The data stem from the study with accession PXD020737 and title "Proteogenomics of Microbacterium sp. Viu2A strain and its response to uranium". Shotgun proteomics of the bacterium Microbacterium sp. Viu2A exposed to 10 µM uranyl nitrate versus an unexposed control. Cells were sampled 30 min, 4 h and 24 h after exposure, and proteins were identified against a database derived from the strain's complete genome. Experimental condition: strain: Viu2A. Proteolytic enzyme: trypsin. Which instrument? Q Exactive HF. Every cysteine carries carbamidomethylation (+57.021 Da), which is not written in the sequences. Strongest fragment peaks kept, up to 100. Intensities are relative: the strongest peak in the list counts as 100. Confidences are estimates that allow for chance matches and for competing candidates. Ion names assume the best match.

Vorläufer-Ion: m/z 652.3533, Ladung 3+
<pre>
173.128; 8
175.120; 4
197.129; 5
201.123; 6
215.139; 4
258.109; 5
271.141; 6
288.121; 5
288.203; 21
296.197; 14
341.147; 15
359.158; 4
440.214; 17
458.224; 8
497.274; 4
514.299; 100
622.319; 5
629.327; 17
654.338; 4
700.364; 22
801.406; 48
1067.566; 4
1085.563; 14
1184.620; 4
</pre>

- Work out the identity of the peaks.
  [(175.120, "y1+"), (288.203, "y2+"), (514.299, "y4+"), (629.327, "y5+"), (700.364, "y6+"), (801.406, "y7+"), (1085.563, "y10+"), (1184.620, "y11+"), (258.109, "b3+"), (359.158, "b4+"), (458.224, "b5+"), (497.274, "y4-NH3+"), (341.147, "b4-H2O+"), (440.214, "b5-H2O+"), (173.128, "internal TV-CO"), (197.129, "internal IT-H2O"), (201.123, "internal TV"), (215.139, "internal IT"), (271.141, "internal VGN"), (288.121, "internal GET")]

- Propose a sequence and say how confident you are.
    AGETVITVVGNLTADPELR 0.99

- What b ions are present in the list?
  b3, b4 and b5.

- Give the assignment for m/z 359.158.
  m/z 359.158 is assigned as b4+, that is, the first 4 residues (AGET), charge 1+.

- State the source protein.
  Single-stranded DNA-binding protein (MTE01_19330, A0A4Y3QNA6, Microbacterium testaceum), residues 2 to 20 (shared; other genes: 4).

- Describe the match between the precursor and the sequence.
  Computed m/z 652.3530, giving +0.5 ppm error.